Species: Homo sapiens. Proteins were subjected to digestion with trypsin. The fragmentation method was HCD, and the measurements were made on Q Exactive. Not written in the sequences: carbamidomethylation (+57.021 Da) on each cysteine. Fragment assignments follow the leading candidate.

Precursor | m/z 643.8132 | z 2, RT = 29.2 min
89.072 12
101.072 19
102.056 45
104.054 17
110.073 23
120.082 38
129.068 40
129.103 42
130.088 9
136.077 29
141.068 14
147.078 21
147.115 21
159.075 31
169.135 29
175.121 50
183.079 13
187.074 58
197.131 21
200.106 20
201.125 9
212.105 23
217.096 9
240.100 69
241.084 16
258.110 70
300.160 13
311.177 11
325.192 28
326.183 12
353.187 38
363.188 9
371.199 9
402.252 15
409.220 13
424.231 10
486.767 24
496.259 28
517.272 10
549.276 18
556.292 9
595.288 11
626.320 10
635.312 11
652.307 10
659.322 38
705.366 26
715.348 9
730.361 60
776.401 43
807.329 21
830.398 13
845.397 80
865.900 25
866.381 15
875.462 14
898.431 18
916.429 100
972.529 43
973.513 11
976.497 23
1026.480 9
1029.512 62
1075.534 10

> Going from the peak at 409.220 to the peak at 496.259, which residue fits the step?
A residue mass of 87.032, that of serine (S), matches the observed gap of 87.039.

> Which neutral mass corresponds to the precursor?
M = (m/z − 1.00728) × 2 = 1285.612 Da.

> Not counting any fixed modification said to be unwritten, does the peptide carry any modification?
No, there is none to report.

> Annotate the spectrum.
175.121 (y1) | 409.220 (y3) | 496.259 (y4) | 659.322 (y5) | 730.361 (y6) | 845.397 (y7) | 916.429 (y8) | 1029.512 (y9) | 258.110 (b2) | 371.199 (b3) | 240.100 (b2-H2O) | 241.084 (b2-NH3) | 353.187 (b3-H2O) | 424.231 (b4-H2O) | 102.056 (a1) | 187.074 (internal AD) | 300.160 (internal IAD) | 101.072 (Q immonium) | 120.082 (F immonium) | 136.077 (Y immonium)

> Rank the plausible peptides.
* EQIADAYSSFR	99%